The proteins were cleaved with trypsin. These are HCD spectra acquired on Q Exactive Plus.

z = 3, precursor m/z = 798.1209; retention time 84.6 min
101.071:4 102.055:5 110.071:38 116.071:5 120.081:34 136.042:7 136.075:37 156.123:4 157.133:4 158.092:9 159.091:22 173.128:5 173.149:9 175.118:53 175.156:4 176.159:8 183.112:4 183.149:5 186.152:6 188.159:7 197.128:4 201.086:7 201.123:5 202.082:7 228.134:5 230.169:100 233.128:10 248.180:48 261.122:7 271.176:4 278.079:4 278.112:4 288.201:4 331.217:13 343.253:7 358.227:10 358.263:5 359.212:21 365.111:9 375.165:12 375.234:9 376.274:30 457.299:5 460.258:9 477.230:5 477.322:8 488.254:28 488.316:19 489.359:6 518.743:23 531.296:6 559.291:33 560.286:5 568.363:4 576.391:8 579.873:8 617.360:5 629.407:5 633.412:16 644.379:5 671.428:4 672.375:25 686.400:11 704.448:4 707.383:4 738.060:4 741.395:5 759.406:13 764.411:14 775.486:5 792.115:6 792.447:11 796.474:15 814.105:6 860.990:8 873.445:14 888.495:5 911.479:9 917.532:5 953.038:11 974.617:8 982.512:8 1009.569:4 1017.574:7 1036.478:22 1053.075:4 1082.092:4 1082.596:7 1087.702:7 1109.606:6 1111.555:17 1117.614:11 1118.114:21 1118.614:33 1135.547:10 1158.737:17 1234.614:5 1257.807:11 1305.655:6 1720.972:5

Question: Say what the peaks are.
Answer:
175.12 → y1
288.20 → y2
375.23 → y3
488.32 → y4
617.36 → y5
974.62 → y6
1087.70 → y7
1158.74 → y8
579.87 → y8(2+)
1257.81 → y9
629.41 → y9(2+)
1720.97 → y13
860.99 → y13(2+)
917.53 → y14(2+)
1017.57 → y16(2+)
359.21 → b1
488.25 → b2
559.29 → b3
672.38 → b4
759.41 → b5
873.45 → b6
1036.48 → b7
1135.55 → b8
1234.61 → b9
1305.66 → b10
888.50 → b12(2+)
1009.57 → b14(2+)
1053.08 → b15(2+)
158.09 → y1-17
271.18 → y2-17
741.40 → b5-18
331.22 → a1
460.26 → a2
531.30 → a3
644.38 → a4
792.12 → prec-18(3+)
792.45 → prec-17(3+)
365.11 → internal SNM[Dioxidation]
671.43 → internal ALK[TMT6plex]E
102.06 → imm E
230.17 → tag ion

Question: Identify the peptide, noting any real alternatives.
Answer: [TMT6plex]-EEAISNM[Dioxidation]VVALK[TMT6plex]ELSIR - 90%